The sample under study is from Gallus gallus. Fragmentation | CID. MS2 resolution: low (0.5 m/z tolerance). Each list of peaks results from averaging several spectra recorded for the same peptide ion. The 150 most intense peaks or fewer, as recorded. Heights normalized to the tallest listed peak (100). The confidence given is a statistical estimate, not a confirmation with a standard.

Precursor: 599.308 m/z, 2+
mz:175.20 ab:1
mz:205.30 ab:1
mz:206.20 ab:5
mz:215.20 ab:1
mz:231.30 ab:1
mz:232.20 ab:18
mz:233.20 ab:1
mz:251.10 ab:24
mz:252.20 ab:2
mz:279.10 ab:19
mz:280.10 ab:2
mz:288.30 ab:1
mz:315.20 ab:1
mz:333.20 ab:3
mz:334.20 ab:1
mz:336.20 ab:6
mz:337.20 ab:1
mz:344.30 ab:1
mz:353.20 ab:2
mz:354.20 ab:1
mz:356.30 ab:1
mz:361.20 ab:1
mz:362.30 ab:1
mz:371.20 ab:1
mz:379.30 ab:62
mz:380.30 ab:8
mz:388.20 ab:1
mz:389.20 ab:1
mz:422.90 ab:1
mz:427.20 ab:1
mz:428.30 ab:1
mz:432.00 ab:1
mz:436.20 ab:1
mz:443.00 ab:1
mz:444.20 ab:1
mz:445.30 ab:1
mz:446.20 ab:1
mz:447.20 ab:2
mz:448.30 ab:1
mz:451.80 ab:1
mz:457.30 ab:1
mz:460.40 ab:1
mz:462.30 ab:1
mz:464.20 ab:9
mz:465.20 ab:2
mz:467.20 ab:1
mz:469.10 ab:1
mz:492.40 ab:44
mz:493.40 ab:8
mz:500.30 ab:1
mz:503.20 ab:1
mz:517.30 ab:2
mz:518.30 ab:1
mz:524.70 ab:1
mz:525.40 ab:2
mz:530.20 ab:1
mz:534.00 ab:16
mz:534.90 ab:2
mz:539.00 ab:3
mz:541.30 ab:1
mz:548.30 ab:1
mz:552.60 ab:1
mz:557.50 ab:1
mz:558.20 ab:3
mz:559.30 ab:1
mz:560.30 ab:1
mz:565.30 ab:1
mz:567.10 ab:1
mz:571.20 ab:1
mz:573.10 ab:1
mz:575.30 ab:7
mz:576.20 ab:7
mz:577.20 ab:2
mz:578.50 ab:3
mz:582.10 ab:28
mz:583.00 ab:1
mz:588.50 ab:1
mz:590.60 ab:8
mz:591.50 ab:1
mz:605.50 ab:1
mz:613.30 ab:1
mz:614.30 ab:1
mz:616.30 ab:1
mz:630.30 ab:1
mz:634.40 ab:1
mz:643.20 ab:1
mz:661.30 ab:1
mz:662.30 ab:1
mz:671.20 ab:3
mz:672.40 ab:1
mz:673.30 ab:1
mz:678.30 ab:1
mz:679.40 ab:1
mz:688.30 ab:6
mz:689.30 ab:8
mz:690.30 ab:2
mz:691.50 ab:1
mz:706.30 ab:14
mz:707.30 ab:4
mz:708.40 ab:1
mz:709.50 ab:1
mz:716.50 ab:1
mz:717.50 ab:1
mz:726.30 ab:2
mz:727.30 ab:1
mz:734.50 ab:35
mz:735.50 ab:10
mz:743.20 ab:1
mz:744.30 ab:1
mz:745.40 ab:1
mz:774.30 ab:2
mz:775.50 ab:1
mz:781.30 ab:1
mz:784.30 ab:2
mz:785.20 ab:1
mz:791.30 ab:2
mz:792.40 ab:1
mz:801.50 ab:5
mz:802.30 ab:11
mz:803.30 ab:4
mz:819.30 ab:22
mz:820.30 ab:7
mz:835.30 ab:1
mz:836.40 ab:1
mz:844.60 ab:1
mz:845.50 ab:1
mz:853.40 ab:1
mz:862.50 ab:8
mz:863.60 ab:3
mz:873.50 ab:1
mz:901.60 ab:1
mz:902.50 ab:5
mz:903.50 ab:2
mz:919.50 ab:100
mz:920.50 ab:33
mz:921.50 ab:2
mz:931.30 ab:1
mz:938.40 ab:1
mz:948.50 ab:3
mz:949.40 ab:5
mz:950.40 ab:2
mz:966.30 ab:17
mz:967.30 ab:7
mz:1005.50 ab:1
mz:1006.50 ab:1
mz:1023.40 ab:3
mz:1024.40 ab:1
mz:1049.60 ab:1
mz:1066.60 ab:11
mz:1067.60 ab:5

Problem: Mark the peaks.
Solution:
  232.20 y2 +GR
  379.30 y3 +F
  492.40 y4 +L
  734.50 y6 +EL
  862.50 y7 +Q
  919.50 y8 +G
  1066.60 y9 +F
  534.00 y9²⁺
  279.10 b2 +MF
  336.20 b3 +G
  464.20 b4 +Q
  706.30 b6 +EL
  819.30 b7 +L
  1023.40 b9 +FG
  902.50 y8-NH3
  575.30 b5-H2O
  688.30 b6-H2O
  689.30 b6-NH3
  801.50 b7-H2O
  802.30 b7-NH3
  948.50 b8-H2O
  949.40 b8-NH3
  251.10 a2
  380.30 y3+i
  465.20 b4+i
  493.40 y4+i
  690.30 b6-NH3+i
  707.30 b6+i
  735.50 y6+i
  803.30 b7-NH3+i
  820.30 b7+i
  863.60 y7+i
  903.50 y8-NH3+i
  920.50 y8+i
  950.40 b8-NH3+i
  1024.40 b9+i
  1067.60 y9+i

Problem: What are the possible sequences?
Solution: MFGQELLFGR
How sure: 99%
Other contenders: -